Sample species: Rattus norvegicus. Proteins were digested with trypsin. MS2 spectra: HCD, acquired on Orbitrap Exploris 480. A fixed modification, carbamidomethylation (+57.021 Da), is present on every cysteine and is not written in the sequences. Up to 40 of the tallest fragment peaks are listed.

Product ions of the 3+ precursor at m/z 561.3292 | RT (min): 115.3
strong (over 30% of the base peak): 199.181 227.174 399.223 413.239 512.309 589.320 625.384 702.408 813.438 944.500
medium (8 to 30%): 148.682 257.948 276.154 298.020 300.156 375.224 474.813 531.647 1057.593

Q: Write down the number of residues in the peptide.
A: It has 15 residues.

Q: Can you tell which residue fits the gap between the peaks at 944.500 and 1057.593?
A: The gap is 113.093, which matches leucine or isoleucine (L/I), residue mass 113.084.

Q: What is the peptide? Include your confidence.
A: LLVDAILNQLVDVEK [secure]

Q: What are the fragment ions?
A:
276.154  y2
375.224  y3
589.320  y5
702.408  y6
944.500  y8
1057.593  y9
227.174  b2
512.309  b5
625.384  b6
813.438  y7-NH3
199.181  a2
300.156  int DAI
399.223  int LVDA
413.239  int DAIL

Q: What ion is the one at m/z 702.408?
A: m/z 702.408, ion y6, the last 6 residues (LVDVEK), charge 1+.